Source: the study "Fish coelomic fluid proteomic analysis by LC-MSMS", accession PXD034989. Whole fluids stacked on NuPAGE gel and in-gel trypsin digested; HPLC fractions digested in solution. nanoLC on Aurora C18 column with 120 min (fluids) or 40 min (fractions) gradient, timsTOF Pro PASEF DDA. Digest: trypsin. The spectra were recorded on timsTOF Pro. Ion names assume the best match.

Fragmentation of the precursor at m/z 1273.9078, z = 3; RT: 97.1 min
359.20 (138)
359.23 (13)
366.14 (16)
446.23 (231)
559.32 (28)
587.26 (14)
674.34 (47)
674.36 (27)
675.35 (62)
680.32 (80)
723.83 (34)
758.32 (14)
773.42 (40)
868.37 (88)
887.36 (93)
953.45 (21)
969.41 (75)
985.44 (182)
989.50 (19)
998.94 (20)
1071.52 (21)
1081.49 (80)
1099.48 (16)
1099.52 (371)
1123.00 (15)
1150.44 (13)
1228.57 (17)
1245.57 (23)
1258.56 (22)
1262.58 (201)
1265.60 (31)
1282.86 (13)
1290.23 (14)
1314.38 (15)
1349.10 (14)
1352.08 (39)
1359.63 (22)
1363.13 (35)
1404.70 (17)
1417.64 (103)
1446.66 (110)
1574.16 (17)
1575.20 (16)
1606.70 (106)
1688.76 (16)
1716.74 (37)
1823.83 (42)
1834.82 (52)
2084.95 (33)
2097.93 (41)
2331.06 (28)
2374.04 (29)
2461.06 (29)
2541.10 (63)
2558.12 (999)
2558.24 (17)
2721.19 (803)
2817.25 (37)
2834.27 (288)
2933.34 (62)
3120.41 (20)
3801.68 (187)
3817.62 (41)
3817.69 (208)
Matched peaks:
| m/z | ion |
|---|---|
| 2558.12 | b21 |
| 2721.19 | y23 |
| 1099.52 | b9 |
| 2834.27 | y24 |
| 446.23 | y4 |
| 1262.58 | b10 |
| 359.20 | y3 |
| 1446.66 | y13 |
| 1606.70 | y14 |
| 1417.64 | y24^2 |
| 887.36 | b7 |
| 1081.49 | b9-H2O |
| 680.32 | y12^2 |
| 969.41 | b8-NH3 |
| 2541.10 | b21-NH3 |
| 2933.34 | y25 |
| 674.34 | y6 |
| 1823.83 | b15 |
| 2097.93 | y18 |
| 773.42 | y7 |
| 1352.08 | y23-H2O^2 |
| 1716.74 | y15-H2O |
| 2817.25 | y24-NH3 |
| 723.83 | y13^2 |
| 2461.06 | b20 |
| 2374.04 | b19 |
| 559.32 | y5 |
| 1245.57 | b10-NH3 |
| 1359.63 | b11 |
| 1071.52 | a9 |
| 998.94 | y17^2 |
| 1123.00 | y19^2 |
Ranking: {"DLGWDNWVIYPESFTYVQC(cam)SPC(cam)NSQVDLSPSR": "99%"}
Formula: C169H243N43O55S2
Error: +0.9 ppm
Intensity explained: 77%
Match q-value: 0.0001
Precursor neutral mass: 3818.702 Da